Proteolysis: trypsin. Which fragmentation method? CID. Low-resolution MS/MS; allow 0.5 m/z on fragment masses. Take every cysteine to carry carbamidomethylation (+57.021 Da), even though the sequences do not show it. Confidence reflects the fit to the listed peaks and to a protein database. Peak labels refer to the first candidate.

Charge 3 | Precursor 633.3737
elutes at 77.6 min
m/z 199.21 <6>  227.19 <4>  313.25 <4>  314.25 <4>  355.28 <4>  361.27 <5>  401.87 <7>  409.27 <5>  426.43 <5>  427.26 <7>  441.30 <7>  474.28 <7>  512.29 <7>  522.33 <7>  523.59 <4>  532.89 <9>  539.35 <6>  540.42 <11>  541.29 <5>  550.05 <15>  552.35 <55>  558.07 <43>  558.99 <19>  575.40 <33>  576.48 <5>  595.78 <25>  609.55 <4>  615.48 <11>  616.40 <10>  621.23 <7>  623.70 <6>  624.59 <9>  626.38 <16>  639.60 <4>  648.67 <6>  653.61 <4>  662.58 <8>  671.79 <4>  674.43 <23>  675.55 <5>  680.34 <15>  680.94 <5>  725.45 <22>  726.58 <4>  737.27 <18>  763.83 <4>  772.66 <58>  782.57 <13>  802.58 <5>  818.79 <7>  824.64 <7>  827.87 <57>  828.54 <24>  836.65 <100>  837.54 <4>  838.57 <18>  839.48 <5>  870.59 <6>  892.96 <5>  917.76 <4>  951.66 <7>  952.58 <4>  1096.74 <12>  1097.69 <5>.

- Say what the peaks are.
  361.27 → y3
474.28 → y4
575.40 → y5
674.43 → y6
802.58 → y7
917.76 → y8
680.34 → y12++
737.27 → y13++
772.66 → y14++
836.65 → y15++
558.07 → y15+++
595.78 → y16+++
227.19 → b2
355.28 → b3
426.43 → b4
539.35 → b5
782.57 → b7
1096.74 → b10
662.58 → b12++
550.05 → y10-H2O++
199.21 → a2
576.48 → y5 iso1
675.55 → y6 iso1
1097.69 → b10 iso1

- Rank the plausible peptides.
  1) IIQALKDQADKVTLVSR, 99%

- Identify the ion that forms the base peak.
  What appears at m/z 836.65 is y15++, namely the last 15 residues (QALKDQADKVTLVSR), charge 2+.

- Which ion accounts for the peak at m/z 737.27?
  The peak at m/z 737.27 belongs to y13++, i.e. the last 13 residues (LKDQADKVTLVSR), charge 2+.

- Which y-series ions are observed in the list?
  y3, y4, y5, y6, y7, y8, y12, y13, y14, y15 and y16.

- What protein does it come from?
  Ornithine aminotransferase 2 (rocD2, P60297), residues 61 to 77.